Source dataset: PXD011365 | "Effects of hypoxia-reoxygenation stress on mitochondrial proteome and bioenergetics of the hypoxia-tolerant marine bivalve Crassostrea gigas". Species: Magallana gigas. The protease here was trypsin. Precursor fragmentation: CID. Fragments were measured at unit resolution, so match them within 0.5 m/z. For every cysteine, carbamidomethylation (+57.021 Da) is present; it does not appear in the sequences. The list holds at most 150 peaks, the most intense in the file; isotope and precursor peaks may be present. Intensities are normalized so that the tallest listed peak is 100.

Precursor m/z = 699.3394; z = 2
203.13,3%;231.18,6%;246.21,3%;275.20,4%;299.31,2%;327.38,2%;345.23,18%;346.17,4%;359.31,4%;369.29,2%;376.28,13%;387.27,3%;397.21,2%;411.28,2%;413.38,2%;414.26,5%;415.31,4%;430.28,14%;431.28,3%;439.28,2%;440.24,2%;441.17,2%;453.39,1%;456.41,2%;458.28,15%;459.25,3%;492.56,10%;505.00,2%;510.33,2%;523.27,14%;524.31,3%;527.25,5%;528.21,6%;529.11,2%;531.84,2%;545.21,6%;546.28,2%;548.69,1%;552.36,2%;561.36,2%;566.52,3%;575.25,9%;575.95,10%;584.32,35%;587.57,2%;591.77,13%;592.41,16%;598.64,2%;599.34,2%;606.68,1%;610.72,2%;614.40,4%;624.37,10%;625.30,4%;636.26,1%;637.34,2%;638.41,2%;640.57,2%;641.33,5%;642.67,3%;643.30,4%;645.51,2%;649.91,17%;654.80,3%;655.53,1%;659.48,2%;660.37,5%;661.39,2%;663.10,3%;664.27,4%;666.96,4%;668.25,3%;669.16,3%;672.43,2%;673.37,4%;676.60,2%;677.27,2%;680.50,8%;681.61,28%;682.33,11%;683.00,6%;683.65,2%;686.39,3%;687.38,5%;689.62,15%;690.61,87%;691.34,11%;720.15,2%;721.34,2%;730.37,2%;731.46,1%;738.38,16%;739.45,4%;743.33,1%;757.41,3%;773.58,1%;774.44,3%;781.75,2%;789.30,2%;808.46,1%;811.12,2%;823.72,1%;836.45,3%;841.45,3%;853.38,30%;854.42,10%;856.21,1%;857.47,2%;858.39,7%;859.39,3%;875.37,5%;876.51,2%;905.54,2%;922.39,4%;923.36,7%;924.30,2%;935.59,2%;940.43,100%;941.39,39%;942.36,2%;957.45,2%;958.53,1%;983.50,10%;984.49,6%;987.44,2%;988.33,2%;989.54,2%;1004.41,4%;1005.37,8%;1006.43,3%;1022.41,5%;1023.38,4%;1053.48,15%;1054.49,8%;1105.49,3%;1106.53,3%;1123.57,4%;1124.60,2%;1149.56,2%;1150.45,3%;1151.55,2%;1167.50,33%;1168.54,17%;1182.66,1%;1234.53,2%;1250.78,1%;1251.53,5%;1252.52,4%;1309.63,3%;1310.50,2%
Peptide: VMNLSDNTFTQK
P(correct): 99%
Competing matches: nothing close
Modifications: none; Chemical formula: C59H96N16O21S; Calculated mass: 1396.6657 Da; Explained intensity: 66%; Order not shown by the fragments: none
Ions assigned: 203.13 [a2]; 231.18 [b2]; 275.20 [y2]; 345.23 [b3]; 376.28 [y3]; 430.28 [a4]; 441.17 [b4-NH3]; 458.28 [b4]; 459.25 [b4 M+1]; 523.27 [y4]; 524.31 [y4 M+1]; 528.21 [b5-NH3]; 529.11 [b5-NH3 M+1]; 545.21 [b5]; 546.28 [b5 M+1]; 575.25 [y10-H2O++]; 584.32 [y10++]; 624.37 [y5]; 625.30 [y5 M+1]; 643.30 [b6-NH3]; 649.91 [y11++]; 660.37 [b6]; 661.39 [b6 M+1]; 690.61 [parent-H2O++]; 738.38 [y6]; 739.45 [y6 M+1]; 757.41 [b7-NH3]; 774.44 [b7]; 836.45 [y7-NH3]; 853.38 [y7]; 854.42 [y7 M+1]; 858.39 [b8-NH3]; 859.39 [b8-NH3 M+1]; 875.37 [b8]; 876.51 [b8 M+1]; 922.39 [y8-H2O]; 923.36 [y8-NH3]; 924.30 [y8-NH3 M+1]; 940.43 [y8]; 941.39 [y8 M+1]; 1004.41 [b9-H2O]; 1005.37 [b9-NH3]; 1006.43 [b9-NH3 M+1]; 1022.41 [b9]; 1023.38 [b9 M+1]; 1053.48 [y9]; 1054.49 [y9 M+1]; 1105.49 [b10-H2O]; 1123.57 [b10]; 1124.60 [b10 M+1]; 1149.56 [y10-H2O]; 1167.50 [y10]; 1168.54 [y10 M+1]; 1234.53 [b11-NH3]; 1251.53 [b11]; 1252.52 [b11 M+1]